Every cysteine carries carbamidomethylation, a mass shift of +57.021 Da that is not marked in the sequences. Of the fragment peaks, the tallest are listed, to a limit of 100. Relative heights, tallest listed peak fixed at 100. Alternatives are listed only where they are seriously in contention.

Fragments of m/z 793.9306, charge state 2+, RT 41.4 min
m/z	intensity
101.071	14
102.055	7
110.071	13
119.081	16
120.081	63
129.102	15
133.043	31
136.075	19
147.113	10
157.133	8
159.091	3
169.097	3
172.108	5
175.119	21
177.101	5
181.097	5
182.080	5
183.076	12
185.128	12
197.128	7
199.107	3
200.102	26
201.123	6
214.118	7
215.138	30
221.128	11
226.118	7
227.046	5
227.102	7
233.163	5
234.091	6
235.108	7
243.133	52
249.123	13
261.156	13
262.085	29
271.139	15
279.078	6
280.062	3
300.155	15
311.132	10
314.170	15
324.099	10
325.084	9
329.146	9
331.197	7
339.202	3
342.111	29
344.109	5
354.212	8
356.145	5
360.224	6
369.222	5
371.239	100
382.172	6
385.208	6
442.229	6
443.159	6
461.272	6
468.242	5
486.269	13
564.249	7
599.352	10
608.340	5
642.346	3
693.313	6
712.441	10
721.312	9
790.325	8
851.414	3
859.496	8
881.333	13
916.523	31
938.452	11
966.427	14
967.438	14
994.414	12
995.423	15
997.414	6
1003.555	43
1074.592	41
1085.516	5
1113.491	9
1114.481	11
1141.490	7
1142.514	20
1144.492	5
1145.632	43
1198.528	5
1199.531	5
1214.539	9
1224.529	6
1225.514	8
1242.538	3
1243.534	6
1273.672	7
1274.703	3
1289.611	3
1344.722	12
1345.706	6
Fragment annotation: y1 +R = 175.119 | y3 +PV = 371.239 | y4 +D = 486.269 | y5 +L = 599.352 | y6 +L = 712.441 | y7 +F = 859.496 | y8 +G = 916.523 | y9 +S = 1003.555 | y10 +A = 1074.592 | y11 +A = 1145.632 | y13 +AQ = 1344.722 | b2 +LE = 243.133 | b3 +A = 314.170 | b4 +Q = 442.229 | y3-NH3 = 354.212 | a2 = 215.138 | internal-AQ-CO = 172.108 | internal-PV = 197.128 | internal-AQ = 200.102 | internal-AQA = 271.139 | internal-EAQ-H2O = 311.132 | internal-EAQ = 329.146 | Imm-Q = 101.071 | Imm-E = 102.055 | Imm-F = 120.081
First choice: LEAQAASGFLLDPVR
Est. probability: 0.99
Runners-up: none
Modifications: none
Molecular formula: C71H115N19O22
Matched intensity: 48%
Protein: Plectin (PLEC, Q15149)
Residues: 2867-2881
Precursor neutral mass: 1585.847 Da

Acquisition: The sample analysed here came from Homo sapiens. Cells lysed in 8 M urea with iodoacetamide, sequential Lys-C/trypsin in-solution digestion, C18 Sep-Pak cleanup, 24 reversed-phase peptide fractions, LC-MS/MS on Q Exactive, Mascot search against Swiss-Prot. Recorded for this sample: run type: fraction series; strain: MHCC97H; material: cells; health: hepatocellular carcinoma; method: Q Exactive, data-dependent LC-MS/MS. Fragment ions were generated by HCD.